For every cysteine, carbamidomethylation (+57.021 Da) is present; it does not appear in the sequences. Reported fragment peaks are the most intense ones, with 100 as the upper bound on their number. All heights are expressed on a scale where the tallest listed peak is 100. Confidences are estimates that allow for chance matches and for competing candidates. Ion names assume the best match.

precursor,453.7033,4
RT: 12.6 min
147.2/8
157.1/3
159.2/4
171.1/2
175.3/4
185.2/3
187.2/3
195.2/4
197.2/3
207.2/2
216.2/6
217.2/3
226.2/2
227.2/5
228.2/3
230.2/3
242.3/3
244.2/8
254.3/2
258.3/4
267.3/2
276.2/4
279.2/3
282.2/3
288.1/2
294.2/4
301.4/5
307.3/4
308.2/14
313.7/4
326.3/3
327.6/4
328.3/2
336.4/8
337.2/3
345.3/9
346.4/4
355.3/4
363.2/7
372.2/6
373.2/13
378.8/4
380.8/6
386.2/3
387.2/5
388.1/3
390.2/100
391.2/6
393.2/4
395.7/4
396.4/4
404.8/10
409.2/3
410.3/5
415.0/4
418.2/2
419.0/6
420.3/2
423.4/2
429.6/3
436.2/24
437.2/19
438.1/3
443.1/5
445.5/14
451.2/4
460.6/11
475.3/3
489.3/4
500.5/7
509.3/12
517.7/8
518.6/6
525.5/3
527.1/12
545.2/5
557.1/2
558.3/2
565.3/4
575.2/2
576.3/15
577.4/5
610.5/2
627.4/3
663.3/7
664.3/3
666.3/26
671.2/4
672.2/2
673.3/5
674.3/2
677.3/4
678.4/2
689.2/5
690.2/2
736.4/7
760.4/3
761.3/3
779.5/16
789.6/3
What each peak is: 147.2: y1+ +K | 276.2: y2+ +E | 390.2: y3+ +N | 489.3: y4+ +V | 576.3: y5+ +S | 663.3: y6+ +S | 760.4: y7+ +P | 689.2: b6+ | 345.3: b6++ | 527.1: b9++ +FTD | 373.2: y3-NH3+ | 517.7: b9-H2O++ | 391.2: y3+ 13C | 577.4: y5+ 13C | 664.3: y6+ 13C | 690.2: b6+ 13C
Candidate: EHHNGNFTDPSSVNEK
Chance of being right: 99%
Monoisotopic mass: 1810.7871 Da
Mass error: -1.6 ppm
Explained intensity: 33%
Bonds covered: 8 of 15
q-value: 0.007
Measured neutral mass: 1810.784 Da
Residues the ladder does not order: E1-N6, F7-D9

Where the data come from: The study covers Homo sapiens and Human coronavirus OC43. Sample details: strain: HEK293; material: cells. Enzyme used for proteolysis: trypsin. Fragmentation was carried out by HCD, with Orbitrap Fusion Lumos as the instrument. MS2 resolution: low (0.5 m/z tolerance).